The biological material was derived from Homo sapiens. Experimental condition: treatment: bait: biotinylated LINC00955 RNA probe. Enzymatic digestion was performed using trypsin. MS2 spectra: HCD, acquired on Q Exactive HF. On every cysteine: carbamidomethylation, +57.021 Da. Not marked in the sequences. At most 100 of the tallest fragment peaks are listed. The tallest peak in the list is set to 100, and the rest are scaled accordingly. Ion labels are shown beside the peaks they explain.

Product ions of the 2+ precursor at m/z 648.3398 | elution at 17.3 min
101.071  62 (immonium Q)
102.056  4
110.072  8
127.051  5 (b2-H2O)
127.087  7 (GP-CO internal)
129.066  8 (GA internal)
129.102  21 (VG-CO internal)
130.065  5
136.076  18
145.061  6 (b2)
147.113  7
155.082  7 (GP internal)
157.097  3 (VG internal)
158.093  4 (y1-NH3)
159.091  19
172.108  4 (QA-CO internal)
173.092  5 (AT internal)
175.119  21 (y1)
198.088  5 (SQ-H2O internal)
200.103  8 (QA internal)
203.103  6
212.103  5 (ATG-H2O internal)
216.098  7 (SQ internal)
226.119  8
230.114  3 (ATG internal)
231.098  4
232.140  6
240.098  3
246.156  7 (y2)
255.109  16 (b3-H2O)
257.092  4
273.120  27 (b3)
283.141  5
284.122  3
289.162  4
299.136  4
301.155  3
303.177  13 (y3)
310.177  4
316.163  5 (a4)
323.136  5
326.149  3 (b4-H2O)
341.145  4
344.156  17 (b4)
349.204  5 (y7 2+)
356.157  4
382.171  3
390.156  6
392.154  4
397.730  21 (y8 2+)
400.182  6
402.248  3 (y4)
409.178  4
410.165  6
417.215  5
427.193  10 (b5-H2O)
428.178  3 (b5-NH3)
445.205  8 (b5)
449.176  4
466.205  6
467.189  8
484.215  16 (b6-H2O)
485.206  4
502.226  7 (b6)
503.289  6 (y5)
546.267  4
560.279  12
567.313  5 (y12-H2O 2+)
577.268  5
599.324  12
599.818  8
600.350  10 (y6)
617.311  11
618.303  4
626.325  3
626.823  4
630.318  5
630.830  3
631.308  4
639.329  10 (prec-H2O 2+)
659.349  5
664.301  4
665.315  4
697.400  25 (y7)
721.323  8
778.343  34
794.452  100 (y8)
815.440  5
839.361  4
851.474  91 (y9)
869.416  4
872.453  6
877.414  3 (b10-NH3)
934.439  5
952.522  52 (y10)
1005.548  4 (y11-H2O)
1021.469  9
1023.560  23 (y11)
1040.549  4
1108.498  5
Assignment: GSQATGPPPTVGAR
Estimated probability: 0.99
Elemental formula: C54H90N18O19
Calculated monoisotopic mass: 1294.6630 Da
Mass error: +1.6 ppm
Share of listed intensity explained: 65%
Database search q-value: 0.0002
Species: Homo sapiens
Neutral mass: 1294.665 Da
Residues the ladder does not order: G1-S2